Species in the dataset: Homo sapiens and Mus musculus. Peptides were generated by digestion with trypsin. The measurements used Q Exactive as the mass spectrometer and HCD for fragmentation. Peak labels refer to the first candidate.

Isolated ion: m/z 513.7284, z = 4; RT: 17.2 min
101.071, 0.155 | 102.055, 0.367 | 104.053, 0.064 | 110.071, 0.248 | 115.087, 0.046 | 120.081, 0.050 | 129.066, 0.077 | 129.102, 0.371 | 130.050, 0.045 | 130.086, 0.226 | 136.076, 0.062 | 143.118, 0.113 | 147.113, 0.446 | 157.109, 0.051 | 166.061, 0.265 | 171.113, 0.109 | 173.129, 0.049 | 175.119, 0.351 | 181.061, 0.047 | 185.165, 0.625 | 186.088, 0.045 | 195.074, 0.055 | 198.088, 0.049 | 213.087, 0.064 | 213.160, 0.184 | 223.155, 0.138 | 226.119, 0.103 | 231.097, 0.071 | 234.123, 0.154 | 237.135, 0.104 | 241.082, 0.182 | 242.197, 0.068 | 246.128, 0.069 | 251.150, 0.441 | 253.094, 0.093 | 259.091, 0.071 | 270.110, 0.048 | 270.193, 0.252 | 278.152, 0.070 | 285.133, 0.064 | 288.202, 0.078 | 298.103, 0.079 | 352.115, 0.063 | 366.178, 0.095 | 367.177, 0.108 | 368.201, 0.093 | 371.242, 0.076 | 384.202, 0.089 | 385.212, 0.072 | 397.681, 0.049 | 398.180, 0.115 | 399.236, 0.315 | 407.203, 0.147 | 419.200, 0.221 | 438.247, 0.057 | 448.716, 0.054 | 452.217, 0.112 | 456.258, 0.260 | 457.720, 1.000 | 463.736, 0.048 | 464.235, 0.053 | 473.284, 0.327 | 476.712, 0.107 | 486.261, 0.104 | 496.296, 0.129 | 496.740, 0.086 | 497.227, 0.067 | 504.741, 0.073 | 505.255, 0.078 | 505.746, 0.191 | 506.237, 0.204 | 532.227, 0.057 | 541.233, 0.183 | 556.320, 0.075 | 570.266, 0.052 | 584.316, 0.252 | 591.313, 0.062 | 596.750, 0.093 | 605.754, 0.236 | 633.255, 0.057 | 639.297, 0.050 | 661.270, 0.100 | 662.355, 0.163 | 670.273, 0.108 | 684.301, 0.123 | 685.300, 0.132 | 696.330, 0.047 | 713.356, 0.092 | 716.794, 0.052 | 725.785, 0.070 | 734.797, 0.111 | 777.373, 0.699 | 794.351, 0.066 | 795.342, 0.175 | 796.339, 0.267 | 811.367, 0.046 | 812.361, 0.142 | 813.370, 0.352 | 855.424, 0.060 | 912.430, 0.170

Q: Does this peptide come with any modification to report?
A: Negative.

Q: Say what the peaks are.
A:
101.071	imm(Q)
102.055	imm(E)
104.053	imm(M)
129.102	y1-H2O
130.086	y1-NH3
147.113	y1
242.197	a2
270.193	b2
278.152	y2
371.242	a3
399.236	b3
419.200	y7++
438.247	b4-H2O
452.217	y4
456.258	b4
476.712	y8++
532.227	y9-H2O++
541.233	y9++
556.320	a5
584.316	b5
596.750	y10-H2O++
605.754	y10++
661.270	y11-H2O++
670.273	y11++
696.330	b6-NH3
713.356	b6
725.785	y12-H2O++
734.797	y12++

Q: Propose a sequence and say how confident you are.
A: RLEGQEEEEDNRDSSMK (confidence 99%)